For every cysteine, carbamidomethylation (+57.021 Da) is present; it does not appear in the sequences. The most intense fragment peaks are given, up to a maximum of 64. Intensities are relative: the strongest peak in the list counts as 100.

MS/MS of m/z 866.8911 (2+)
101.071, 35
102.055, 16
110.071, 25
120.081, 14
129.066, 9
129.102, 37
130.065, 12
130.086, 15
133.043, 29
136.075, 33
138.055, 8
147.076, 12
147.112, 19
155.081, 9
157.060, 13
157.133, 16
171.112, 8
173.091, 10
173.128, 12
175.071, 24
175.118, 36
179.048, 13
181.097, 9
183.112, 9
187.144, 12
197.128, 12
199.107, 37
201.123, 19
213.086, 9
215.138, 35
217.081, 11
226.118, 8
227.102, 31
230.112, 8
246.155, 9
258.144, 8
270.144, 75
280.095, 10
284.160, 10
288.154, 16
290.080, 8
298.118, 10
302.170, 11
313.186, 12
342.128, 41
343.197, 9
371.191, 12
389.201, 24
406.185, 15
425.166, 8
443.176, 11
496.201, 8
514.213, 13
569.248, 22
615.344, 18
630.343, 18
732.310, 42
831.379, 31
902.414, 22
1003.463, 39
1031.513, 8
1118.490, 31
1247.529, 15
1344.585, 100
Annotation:
- y1+, 175.12
- y2+, 246.16
- y3+, 406.19
- y4+, 569.25
- y5+, 732.31
- y8+, 1003.46
- y9+, 1118.49
- y10+, 1247.53
- y11+, 1344.59
- b2+, 175.07
- b3+, 288.15
- b4+, 389.20
- b9+, 902.41
- b2-H2O+, 157.06
- b3-H2O+, 270.14
- b4-H2O+, 371.19
- a2+, 147.08
- internal TA-H2O, 155.08
- internal AV, 171.11
- internal TA, 173.09
- internal SL-CO, 173.13
- internal TP-H2O, 181.10
- internal SL-H2O, 183.11
- internal LT-CO, 187.14
- internal LT-H2O, 197.13
- internal TP, 199.11
- internal SL, 201.12
- internal LT, 215.14
- internal DT, 217.08
- internal PE, 227.10
- internal SLT-H2O, 284.16
- internal SLT, 302.17
- internal PED, 342.13
- internal TPED, 443.18
- internal PEDTA, 514.21
- immonium E, 102.06
- immonium C(cam), 133.04
- immonium Y, 136.08
Hits:
- SSLTPEDTAVYYCAR, 0.99
Molecular formula: C74H113N19O27S
Calculated mass: 1731.7774 Da
Explained intensity: 70%
Cleavages seen: 12 of 14
Observed mass: 1731.768 Da
Specificity: one end was not made by the enzyme

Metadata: Taxon: Rattus norvegicus. Scent marks, urine or clitoral gland extracts diluted in 25 mM ammonium bicarbonate, in-solution trypsin digestion; nanoLC C18 (50 cm) 3-40% acetonitrile gradient, Q Exactive or Q Exactive HF, DDA top-10 HCD, label-free quantification. Proteolysis was carried out with trypsin.